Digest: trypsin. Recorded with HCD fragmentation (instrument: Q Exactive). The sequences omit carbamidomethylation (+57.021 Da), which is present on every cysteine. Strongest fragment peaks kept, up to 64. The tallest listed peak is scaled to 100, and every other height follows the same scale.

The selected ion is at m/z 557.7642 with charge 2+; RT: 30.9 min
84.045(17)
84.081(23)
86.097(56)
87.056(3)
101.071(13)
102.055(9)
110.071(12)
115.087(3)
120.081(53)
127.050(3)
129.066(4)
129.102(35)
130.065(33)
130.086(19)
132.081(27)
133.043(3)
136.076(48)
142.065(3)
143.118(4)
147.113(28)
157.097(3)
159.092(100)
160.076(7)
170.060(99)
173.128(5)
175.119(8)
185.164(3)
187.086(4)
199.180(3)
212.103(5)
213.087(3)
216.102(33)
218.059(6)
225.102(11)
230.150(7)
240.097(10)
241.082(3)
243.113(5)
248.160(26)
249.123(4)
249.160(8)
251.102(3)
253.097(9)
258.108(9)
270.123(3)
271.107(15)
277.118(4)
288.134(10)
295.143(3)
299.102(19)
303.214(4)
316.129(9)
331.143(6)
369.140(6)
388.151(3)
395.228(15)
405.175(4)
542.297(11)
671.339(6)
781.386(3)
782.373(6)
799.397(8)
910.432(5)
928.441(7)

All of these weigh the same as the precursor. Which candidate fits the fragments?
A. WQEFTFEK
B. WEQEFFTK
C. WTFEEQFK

WEQEFFTK (B). Matched b and y ions stand at 3 for A, 8 for B and 3 for C.

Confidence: secure
Peak identities: 147.113 = y1; 248.160 = y2; 395.228 = y3; 542.297 = y4; 671.339 = y5; 799.397 = y6; 928.441 = y7; 316.129 = b2; 129.102 = y1-H2O; 130.086 = y1-NH3; 230.150 = y2-H2O; 781.386 = y6-H2O; 782.373 = y6-NH3; 910.432 = y7-H2O; 288.134 = a2; 405.175 = QEF internal; 84.045 = immonium E-H2O; 84.081 = immonium K-NH3; 101.071 = immonium Q; 102.055 = immonium E; 120.081 = immonium F; 159.092 = immonium W